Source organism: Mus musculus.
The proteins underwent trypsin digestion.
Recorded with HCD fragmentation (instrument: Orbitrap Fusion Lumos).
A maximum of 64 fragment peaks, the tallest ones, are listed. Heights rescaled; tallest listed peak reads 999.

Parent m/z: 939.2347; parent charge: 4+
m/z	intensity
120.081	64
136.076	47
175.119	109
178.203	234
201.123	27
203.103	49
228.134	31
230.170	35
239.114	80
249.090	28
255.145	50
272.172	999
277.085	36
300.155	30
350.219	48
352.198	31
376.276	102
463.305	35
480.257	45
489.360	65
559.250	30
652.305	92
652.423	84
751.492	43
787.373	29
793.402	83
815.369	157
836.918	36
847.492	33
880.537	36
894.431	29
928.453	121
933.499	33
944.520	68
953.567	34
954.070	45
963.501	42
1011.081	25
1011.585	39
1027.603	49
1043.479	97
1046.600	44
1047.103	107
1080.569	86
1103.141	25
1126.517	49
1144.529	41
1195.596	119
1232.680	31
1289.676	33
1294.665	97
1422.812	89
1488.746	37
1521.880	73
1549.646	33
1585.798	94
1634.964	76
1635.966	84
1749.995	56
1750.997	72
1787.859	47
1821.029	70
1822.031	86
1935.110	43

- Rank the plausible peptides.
  HTIQGDYIDTM[Oxidation]EEIADLVGVRPNILPLVFTDPR 0.99

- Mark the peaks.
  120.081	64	Imm-F
136.076	47	Imm-Y
175.119	109	y1
178.203	234	?
201.123	27	?
203.103	49	?
228.134	31	internal NI
230.170	35	?
239.114	80	b2
249.090	28	internal TM[Oxidation]
255.145	50	y2-NH3
272.172	999	y2
277.085	36	internal M[Oxidation]E
300.155	30	internal IAD
350.219	48	?
352.198	31	b3
376.276	102	?
463.305	35	?
480.257	45	b4
489.360	65	?
559.250	30	?
652.305	92	b6
652.423	84	?
751.492	43	?
787.373	29	a7
793.402	83	?
815.369	157	b7
836.918	36	?
847.492	33	y15^2+
880.537	36	?
894.431	29	?
928.453	121	b8
933.499	33	?
944.520	68	y8
953.567	34	y17^2+
954.070	45	y17^2+ 13C
963.501	42	?
1011.081	25	y18^2+
1011.585	39	y18^2+ 13C
1027.603	49	?
1043.479	97	b9
1046.600	44	y19^2+
1047.103	107	y19^2+ 13C
1080.569	86	?
1103.141	25	y20^2+
1126.517	49	b10-H2O
1144.529	41	b10
1195.596	119	?
1232.680	31	?
1289.676	33	?
1294.665	97	?
1422.812	89	?
1488.746	37	?
1521.880	73	?
1549.646	33	b13
1585.798	94	?
1634.964	76	?
1635.966	84	?
1749.995	56	?
1750.997	72	?
1787.859	47	?
1821.029	70	?
1822.031	86	?
1935.110	43	?

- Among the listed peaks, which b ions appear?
  b2, b3, b4, b6, b7, b8, b9, b10 and b13.